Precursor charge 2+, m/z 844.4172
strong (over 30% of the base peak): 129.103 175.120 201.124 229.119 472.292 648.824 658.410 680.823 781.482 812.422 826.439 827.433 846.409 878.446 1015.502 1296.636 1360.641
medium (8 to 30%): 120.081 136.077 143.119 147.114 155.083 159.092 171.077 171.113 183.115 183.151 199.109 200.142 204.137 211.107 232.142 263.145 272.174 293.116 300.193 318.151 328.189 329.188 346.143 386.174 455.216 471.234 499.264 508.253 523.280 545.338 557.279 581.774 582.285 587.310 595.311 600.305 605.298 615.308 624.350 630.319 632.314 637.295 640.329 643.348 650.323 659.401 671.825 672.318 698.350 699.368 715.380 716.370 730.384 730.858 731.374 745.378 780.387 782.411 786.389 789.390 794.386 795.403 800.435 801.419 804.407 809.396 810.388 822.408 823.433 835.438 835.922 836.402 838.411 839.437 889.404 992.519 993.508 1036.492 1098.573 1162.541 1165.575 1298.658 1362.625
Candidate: [Formyl]-SIVPTM[Oxidation]HYQDSLPR
Conf.: probable, 85%
Mass error: +9.6 ppm | Cleavages seen: 9 of 13 | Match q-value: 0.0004 | Source protein: Carnitine O-palmitoyltransferase 2, mitochondrial (CPT2, P23786) | Protein positions: 38-51 | Observed mass: 1686.820 Da
Peak annotations: {"680.82": "y11 2+", "1296.64": "y11-CH4SO", "648.82": "y11-CH4SO 2+", "175.12": "y1", "1360.64": "y11", "229.12": "b2", "472.29": "y4", "812.42": "precursor-CH4SO 2+", "878.45": "y7", "1015.50": "y8", "201.12": "a2", "136.08": "Y immonium", "272.17": "y2", "715.38": "y6", "328.19": "b3", "508.25": "y8 2+", "672.32": "y11-NH3 2+", "698.35": "y6-NH3", "671.83": "y11-H2O 2+", "1162.54": "y9", "810.39": "b7", "346.14": "internal-PTM[Oxidation]", "581.77": "y9 2+", "211.11": "b2-H2O", "300.19": "a3"}

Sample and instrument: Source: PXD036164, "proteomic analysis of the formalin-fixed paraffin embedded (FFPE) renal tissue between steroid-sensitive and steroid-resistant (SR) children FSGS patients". The biological source of the sample is Homo sapiens. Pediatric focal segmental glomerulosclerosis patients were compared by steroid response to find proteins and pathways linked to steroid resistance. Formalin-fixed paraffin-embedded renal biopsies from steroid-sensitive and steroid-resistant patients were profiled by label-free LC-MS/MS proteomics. Digestion: trypsin. The instrument was Q Exactive HF, and the fragmentation method was HCD.